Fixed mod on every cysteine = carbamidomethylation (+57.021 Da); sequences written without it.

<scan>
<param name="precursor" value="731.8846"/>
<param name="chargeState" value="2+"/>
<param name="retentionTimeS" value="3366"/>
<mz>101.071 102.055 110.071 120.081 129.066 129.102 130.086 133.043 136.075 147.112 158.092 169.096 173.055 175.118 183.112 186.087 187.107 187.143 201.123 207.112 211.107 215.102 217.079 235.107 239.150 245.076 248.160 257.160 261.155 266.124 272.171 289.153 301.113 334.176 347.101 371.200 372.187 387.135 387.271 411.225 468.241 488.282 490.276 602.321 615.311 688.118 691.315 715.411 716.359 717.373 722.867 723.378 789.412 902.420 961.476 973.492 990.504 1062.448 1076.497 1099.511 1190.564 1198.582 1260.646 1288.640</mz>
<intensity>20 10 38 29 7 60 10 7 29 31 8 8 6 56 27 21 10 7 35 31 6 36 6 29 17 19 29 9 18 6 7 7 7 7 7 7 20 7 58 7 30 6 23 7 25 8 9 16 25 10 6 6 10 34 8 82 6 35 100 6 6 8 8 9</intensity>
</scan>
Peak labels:
  175.118 y1
  387.271 y3
  789.412 y7
  973.492 y9
  235.107 b2
  334.176 b3
  490.276 b4
  961.476 b9
  1076.497 b10
  1288.640 b12
  158.092 y1-NH3
  257.160 y2-NH3
  207.112 a2
  102.055 imm(E)
  120.081 imm(F)
Match: SFVRPSGTEDIVR
Est. probability: 99%
Modified residues: none
Elemental formula: C63H103N19O21
Calculated monoisotopic mass: 1461.7576 Da
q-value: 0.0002
Taxon: Mytilus edulis
Measured neutral mass: 1461.755 Da

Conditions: The sample material stems from Mytilus edulis. Experimental condition: material: digestive gland mitochondria; extract: phosphoprotein enrichment; treatment: normoxic control. The enzyme used for digestion was trypsin. The instrument in this experiment was Q Exactive.